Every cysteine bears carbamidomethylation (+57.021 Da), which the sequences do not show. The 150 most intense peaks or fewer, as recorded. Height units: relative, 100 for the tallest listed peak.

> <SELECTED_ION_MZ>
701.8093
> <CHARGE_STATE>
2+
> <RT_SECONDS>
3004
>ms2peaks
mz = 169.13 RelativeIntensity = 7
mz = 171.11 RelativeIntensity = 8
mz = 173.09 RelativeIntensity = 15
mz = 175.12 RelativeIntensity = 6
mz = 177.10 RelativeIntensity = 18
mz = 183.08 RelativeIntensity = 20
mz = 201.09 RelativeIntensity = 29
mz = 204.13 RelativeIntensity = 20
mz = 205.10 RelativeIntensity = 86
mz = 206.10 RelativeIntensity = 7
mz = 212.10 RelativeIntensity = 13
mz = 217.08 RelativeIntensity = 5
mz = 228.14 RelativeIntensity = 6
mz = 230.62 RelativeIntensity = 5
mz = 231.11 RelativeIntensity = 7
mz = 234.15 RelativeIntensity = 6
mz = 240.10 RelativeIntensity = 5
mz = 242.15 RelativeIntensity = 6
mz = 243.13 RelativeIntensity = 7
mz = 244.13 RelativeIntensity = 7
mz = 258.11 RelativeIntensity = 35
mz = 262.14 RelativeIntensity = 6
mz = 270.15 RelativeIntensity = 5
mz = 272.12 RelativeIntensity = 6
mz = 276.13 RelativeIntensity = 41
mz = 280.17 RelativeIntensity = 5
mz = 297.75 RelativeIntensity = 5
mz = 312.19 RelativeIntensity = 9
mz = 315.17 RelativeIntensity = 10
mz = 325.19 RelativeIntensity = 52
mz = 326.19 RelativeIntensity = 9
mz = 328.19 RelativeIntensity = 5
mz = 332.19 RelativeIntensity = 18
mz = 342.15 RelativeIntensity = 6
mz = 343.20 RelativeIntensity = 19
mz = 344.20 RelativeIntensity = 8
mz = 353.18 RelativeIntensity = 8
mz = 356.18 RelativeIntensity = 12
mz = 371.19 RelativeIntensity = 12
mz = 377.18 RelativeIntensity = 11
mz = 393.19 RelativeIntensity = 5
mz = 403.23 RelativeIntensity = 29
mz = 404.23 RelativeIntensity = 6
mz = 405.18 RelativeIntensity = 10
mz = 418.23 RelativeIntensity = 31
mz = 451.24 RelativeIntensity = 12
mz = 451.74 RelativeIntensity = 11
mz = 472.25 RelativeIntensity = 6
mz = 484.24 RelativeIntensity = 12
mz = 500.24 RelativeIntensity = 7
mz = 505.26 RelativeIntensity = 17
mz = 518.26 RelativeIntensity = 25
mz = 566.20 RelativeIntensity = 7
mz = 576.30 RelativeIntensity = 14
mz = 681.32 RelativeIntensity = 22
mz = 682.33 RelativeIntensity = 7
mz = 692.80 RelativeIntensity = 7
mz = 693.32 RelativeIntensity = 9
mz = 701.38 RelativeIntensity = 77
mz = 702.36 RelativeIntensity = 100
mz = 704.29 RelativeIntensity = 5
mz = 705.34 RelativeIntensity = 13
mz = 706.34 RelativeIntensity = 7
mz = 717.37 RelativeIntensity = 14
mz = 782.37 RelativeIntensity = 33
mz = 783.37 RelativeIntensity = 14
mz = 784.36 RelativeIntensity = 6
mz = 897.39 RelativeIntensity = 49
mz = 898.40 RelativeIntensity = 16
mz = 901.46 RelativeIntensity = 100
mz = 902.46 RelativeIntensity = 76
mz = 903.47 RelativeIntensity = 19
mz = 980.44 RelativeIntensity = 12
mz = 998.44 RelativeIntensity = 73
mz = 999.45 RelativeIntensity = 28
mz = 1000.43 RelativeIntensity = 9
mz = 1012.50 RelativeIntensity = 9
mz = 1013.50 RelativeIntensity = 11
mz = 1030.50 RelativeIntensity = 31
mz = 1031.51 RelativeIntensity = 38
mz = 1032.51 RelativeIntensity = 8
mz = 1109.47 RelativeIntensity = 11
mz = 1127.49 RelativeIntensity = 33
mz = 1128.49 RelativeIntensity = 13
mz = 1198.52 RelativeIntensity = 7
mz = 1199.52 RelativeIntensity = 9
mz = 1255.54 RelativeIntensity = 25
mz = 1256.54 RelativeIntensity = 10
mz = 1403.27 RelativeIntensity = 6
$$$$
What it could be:
  FGAETDTYDAQGK - 99%
Modifications: none
Chemical formula: C60H87N15O24
Calculated mass: 1401.6048 Da
Precursor error: -0.6 ppm
Share of listed intensity explained: 40%
Source protein: tRNA pseudouridine synthase B (truB, O66922)
Species: Aquifex aeolicus
Observed mass: 1401.604 Da
Fragment assignments: 177.10 is a2 | 204.13 is y2 | 205.10 is b2 | 206.10 is b2 M+1 | 217.08 is internal TD | 276.13 is b3 | 315.17 is y3-17 | 332.19 is y3 | 377.18 is a4 | 403.23 is y4 | 404.23 is y4 M+1 | 405.18 is b4 | 500.24 is y5-18 | 518.26 is y5 | 681.32 is y6 | 682.33 is y6 M+1 | 692.80 is precursor-18^2 | 704.29 is b7-18 | 782.37 is y7 | 783.37 is y7 M+1 | 897.39 is y8 | 898.40 is y8 M+1 | 980.44 is y9-18 | 998.44 is y9 | 999.45 is y9 M+1 | 1109.47 is y10-18 | 1127.49 is y10 | 1128.49 is y10 M+1 | 1198.52 is y11 | 1199.52 is y11 M+1 | 1255.54 is y12 | 1256.54 is y12 M+1
Likely co-fragmented peptide: EAGIEPVEASPSSK, charge 2, m/z 700.85; its peaks: 201.09 is b2 | 234.15 is y2 | 258.11 is b3 | 371.19 is b4 | 418.23 is y4 | 505.26 is y5 | 576.30 is y6 | 705.34 is y7 | 901.46 is y9 | 1030.50 is y10

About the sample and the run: Sample from Aquifex aeolicus. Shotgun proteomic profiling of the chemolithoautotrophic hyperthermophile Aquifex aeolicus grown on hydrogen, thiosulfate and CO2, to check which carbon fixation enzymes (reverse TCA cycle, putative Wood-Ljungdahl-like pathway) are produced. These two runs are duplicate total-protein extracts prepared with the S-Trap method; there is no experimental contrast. Recorded for this sample: strain: VF5; material: cells; medium: SME mineral medium with thiosulfate under H2/CO2; time: late exponential phase; extract: total protein extract (5% SDS), S-Trap digestion. The digesting enzyme was trypsin. For these measurements the instrument was Q Exactive and fragmentation was done by HCD.